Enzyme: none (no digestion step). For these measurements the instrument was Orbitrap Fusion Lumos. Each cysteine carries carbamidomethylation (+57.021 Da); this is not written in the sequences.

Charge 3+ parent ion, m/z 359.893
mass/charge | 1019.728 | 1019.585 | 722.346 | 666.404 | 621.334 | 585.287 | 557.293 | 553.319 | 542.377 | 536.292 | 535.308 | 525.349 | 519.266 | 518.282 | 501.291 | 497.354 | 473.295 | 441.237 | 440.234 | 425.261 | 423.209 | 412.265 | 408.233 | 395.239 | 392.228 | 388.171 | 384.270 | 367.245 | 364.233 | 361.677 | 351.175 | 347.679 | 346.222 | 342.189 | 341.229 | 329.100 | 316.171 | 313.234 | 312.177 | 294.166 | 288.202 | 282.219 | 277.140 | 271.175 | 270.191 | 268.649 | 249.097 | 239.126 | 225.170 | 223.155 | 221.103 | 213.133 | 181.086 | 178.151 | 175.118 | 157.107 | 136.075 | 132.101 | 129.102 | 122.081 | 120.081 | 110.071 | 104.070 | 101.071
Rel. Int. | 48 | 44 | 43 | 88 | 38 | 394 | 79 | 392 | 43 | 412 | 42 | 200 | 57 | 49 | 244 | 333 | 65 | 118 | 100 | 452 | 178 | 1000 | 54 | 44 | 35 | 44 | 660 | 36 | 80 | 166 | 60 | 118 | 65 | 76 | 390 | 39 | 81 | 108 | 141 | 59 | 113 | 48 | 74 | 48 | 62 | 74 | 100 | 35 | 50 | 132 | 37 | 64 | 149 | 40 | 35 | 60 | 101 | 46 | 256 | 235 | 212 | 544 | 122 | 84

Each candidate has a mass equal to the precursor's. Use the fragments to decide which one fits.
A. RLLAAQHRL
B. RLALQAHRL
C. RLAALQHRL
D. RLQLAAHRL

C.

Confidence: 0.99
Identified fragments: 101.07 is Imm-Q, 110.07 is Imm-H, 132.10 is y1, 213.13 is y3 2+, 268.65 is y4-NH3 2+, 270.19 is b2, 271.18 is y2-NH3, 288.20 is y2, 294.17 is int(HR), 313.23 is a3, 341.23 is b3, 384.27 is a4, 395.24 is b4-NH3, 408.23 is y3-NH3, 412.27 is b4, 425.26 is y3, 497.35 is a5, 525.35 is b5, 535.31 is y4-H2O, 536.29 is y4-NH3, 553.32 is y4, 666.40 is y5